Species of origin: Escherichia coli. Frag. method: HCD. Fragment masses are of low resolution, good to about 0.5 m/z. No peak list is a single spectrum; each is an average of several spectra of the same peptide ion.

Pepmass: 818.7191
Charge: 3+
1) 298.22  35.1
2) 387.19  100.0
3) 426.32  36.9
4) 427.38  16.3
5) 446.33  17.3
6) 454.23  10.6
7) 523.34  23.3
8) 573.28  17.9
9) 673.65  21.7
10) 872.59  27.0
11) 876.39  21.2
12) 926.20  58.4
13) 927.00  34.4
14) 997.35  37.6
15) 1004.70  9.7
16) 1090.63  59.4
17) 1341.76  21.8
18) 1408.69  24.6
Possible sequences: {"QM[Oxidation]QAEC[Carbamidomethyl]TFTNHAFDSLIPSLK": "tentative, 60%"}
What each peak is: {"b3-NH3": 387.19, "y4-H2O": 426.32, "b11-H2O++": 673.65, "y8": 872.59, "y16++": 926.20, "b17-H2O++ or b17-NH3++": 997.35, "y10": 1090.63, "y12": 1341.76}